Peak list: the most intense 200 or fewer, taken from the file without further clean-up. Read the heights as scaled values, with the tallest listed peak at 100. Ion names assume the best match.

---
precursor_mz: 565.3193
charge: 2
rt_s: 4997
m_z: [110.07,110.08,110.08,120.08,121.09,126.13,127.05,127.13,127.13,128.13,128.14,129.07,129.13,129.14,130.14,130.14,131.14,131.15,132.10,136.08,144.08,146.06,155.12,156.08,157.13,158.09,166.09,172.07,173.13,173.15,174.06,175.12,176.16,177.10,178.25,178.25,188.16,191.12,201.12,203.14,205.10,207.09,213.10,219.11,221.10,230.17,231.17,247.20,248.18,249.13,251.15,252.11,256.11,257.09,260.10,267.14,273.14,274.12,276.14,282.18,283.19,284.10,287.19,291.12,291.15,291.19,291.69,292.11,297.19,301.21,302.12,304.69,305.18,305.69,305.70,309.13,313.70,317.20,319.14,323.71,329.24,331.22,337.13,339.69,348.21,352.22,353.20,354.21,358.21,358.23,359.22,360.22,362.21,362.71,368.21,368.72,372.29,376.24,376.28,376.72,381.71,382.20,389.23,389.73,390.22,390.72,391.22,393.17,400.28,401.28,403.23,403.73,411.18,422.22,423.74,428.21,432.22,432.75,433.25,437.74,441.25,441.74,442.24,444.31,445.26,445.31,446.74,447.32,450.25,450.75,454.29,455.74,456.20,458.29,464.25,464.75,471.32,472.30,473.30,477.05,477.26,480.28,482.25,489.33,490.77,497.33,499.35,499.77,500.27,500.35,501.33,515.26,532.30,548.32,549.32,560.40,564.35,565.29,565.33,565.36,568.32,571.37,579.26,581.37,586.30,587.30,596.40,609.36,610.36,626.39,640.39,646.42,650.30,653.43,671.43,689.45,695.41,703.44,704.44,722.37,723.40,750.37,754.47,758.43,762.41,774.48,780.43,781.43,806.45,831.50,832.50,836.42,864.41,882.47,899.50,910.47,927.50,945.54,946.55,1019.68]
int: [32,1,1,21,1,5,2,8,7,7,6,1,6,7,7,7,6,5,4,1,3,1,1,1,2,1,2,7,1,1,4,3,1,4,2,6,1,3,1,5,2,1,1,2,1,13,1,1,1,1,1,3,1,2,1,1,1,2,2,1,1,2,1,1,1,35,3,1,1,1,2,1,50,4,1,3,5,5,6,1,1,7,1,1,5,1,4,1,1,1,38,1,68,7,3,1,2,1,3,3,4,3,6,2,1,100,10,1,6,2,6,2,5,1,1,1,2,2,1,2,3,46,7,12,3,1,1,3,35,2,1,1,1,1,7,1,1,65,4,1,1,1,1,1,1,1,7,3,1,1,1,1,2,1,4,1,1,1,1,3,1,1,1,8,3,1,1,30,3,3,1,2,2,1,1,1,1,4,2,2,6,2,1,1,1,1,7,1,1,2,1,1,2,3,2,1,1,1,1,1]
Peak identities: 110.07 is immonium H | 120.08 is immonium F | 121.09 is immonium F+i | 126.13 is tag reporter | 127.13 is tag reporter | 127.13 is tag reporter | 128.13 is tag reporter | 128.14 is tag reporter | 129.13 is tag reporter | 129.14 is tag reporter | 130.14 is tag reporter | 130.14 is tag reporter | 131.14 is tag reporter | 131.15 is tag reporter | 132.10 is y1 | 144.08 is internal NG-28 | 172.07 is internal NG | 177.10 is internal GF-28 | 191.12 is internal FA-28 | 203.14 is y2 | 205.10 is internal GF | 219.11 is internal FA | 230.17 is whole tag | 231.17 is whole tag+i | 251.15 is internal IH | 252.11 is internal HN | 276.14 is internal GFA | 309.13 is internal HNG | 319.14 is internal NGF | 331.22 is a1 | 353.20 is b4-18^2 | 359.22 is b1 | 360.22 is b1+i | 362.21 is b4^2 | 362.71 is b4^2+i | 381.71 is b5-18^2 | 382.20 is b5-17^2 | 390.72 is b5^2 | 391.22 is b5^2+i | 422.22 is internal IHNG | 444.31 is a2 | 445.31 is a2+i | 454.29 is b2-18 | 455.74 is b6-17^2 | 456.20 is internal HNGF | 464.25 is b6^2 | 464.75 is b6^2+i | 472.30 is b2 | 473.30 is b2+i | 490.77 is b7-18^2 | 499.77 is b7^2 | 500.27 is b7^2+i | 581.37 is a3 | 609.36 is b3 | 610.36 is b3+i | 695.41 is a4 | 723.40 is b4 | 762.41 is b5-18 | 780.43 is b5 | 781.43 is b5+i | 899.50 is a6 | 910.47 is b6-17 | 927.50 is b6
Peptide: [TMT6plex]-EIHNGFAL
Match confidence: 0.98
PTMs: a TMT 6/10/11-plex tag on the N-terminus
Theoretical neutral mass: 1128.6130 Da
Precursor error: +9.7 ppm
Cleavages seen: 7 of 7
Protein: Histone deacetylase superfamily (Dhaf_2733, B8FWE7)
Protein's organism: Desulfitobacterium hafniense

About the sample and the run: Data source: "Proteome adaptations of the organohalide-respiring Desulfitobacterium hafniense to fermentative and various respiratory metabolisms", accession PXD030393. The sample was sourced from Desulfitobacterium hafniense DCB-2. Recorded for this sample: strain: DCB-2; material: cells; extract: OFF-Gel peptide fraction; fraction: 04. Proteins were proteolysed with trypsin. These are HCD spectra acquired on Orbitrap Fusion Lumos.